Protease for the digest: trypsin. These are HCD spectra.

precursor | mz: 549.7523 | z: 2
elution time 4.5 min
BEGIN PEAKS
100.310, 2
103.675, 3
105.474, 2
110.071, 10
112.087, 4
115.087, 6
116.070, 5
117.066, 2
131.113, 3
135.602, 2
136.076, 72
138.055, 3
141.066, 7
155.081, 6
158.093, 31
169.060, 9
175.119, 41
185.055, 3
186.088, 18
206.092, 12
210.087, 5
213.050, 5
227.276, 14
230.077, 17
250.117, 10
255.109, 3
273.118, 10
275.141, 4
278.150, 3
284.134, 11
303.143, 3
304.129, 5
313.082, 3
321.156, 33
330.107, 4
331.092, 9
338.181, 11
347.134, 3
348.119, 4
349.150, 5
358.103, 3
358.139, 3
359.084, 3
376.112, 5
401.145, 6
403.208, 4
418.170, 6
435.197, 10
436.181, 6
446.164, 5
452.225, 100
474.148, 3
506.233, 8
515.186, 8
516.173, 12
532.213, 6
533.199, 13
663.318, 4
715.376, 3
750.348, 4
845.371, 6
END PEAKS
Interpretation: ANYSNPPAHGA 99%
Mods: none | Molecular formula: C47H67N15O16 | Calculated mass: 1097.4890 Da | Precursor error: +0.9 ppm | Cleavages seen: 6 of 10 | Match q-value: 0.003 | Termini: one end was not made by the enzyme | Order not shown by the fragments: A1-N2, P7-A8, H9-A11
Peak assignments:
BEGIN PEAKS
100.310, 2 "n/a"
103.675, 3 "n/a"
105.474, 2 "n/a"
110.071, 10 "H immonium"
112.087, 4 "n/a"
115.087, 6 "n/a"
116.070, 5 "n/a"
117.066, 2 "n/a"
131.113, 3 "n/a"
135.602, 2 "n/a"
136.076, 72 "Y immonium"
138.055, 3 "n/a"
141.066, 7 "n/a"
155.081, 6 "n/a"
158.093, 31 "a2"
169.060, 9 "b2-NH3"
175.119, 41 "n/a"
185.055, 3 "n/a"
186.088, 18 "b2"
206.092, 12 "n/a"
210.087, 5 "n/a"
213.050, 5 "n/a"
227.276, 14 "n/a"
230.077, 17 "n/a"
250.117, 10 "n/a"
255.109, 3 "n/a"
273.118, 10 "n/a"
275.141, 4 "y6(2+)"
278.150, 3 "n/a"
284.134, 11 "y3"
303.143, 3 "n/a"
304.129, 5 "n/a"
313.082, 3 "n/a"
321.156, 33 "a3"
330.107, 4 "n/a"
331.092, 9 "n/a"
338.181, 11 "n/a"
347.134, 3 "n/a"
348.119, 4 "n/a"
349.150, 5 "b3"
358.103, 3 "n/a"
358.139, 3 "n/a"
359.084, 3 "n/a"
376.112, 5 "n/a"
401.145, 6 "n/a"
403.208, 4 "internal PPAH"
418.170, 6 "b4-H2O"
435.197, 10 "n/a"
436.181, 6 "b4"
446.164, 5 "n/a"
452.225, 100 "y5"
474.148, 3 "n/a"
506.233, 8 "n/a"
515.186, 8 "n/a"
516.173, 12 "n/a"
532.213, 6 "b5-H2O"
533.199, 13 "b5-NH3"
663.318, 4 "y7"
715.376, 3 "n/a"
750.348, 4 "y8"
845.371, 6 "n/a"
END PEAKS